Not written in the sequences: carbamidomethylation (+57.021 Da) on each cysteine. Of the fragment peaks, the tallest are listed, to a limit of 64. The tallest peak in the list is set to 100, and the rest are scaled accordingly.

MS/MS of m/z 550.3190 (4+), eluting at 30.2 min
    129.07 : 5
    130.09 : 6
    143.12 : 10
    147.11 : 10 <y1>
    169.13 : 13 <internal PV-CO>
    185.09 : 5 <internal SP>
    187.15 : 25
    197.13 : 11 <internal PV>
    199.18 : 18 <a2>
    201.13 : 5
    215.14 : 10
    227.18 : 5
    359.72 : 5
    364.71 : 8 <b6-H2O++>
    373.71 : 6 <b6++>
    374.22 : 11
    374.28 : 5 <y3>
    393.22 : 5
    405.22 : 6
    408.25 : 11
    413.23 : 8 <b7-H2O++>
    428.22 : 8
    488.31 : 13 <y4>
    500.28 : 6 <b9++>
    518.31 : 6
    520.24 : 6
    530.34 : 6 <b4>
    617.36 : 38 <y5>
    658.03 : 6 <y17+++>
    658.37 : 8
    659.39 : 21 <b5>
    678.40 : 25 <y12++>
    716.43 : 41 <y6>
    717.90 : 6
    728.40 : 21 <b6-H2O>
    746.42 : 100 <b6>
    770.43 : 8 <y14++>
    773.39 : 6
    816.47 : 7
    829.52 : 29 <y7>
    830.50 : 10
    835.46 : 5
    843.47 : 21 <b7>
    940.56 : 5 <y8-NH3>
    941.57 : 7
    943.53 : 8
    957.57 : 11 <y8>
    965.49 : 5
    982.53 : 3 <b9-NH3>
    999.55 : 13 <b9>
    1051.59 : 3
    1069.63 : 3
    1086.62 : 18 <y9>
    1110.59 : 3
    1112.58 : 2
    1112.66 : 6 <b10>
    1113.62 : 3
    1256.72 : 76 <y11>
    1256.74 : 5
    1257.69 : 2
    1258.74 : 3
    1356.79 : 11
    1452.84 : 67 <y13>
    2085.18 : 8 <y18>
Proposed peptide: LIRFESPVGLEQLVENVKK (prob. 99%)
Modified residues: none | Elemental formula: C100H168N26O29 | Calculated monoisotopic mass: 2197.2471 Da | Share of listed intensity explained: 74% | Cleavages seen: 16 of 18 | Measured neutral mass: 2197.247 Da | Residues the ladder does not order: R3-F4, V17-K18

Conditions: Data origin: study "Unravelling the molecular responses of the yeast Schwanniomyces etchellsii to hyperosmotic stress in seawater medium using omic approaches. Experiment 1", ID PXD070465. Conditions of this sample: organism: Schwanniomyces etchellsii; strain: CECT 11406; material: yeast cells. Digestion: trypsin. Instrument = TripleTOF 6600+.